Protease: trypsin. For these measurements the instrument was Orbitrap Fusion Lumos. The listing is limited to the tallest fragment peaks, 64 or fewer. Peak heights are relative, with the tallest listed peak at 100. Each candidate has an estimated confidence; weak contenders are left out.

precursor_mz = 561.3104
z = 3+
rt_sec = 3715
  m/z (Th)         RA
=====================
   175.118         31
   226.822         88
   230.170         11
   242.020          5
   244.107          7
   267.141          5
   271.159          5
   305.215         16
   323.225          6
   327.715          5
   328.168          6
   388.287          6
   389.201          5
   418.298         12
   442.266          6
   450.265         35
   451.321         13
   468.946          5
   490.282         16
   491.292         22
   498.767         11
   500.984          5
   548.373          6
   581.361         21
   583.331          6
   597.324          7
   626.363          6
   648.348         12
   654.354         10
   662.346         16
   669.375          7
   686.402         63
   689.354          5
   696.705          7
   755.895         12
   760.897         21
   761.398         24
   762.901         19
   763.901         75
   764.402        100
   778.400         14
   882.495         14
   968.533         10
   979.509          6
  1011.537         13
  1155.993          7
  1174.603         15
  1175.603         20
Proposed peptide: [TMTpro]-WYEGRPVMIAR (prob. 0.99)
Modifications: a TMTpro tag on the N-terminus; Calculated mass: 1680.9095 Da; Precursor error: -0.1 ppm; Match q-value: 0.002; Observed mass: 1680.909 Da; Order not fixed by the main ion series: G4-R5, P6-V7, I9-A10
Marked peaks: y1 (175.118); y4 (490.282); y6 (686.402); y8 2+ (450.265); b1 (491.292); b2 (654.354); b5 2+ (498.767); b8 2+ (662.346); y6-NH3 (669.375); y8-NH3 (882.495); y9-NH3 (1011.537); y10-NH3 (1174.603); b7-NH3 (1175.603); a2 (626.363); internal-PVM (328.168); tag ion (305.215)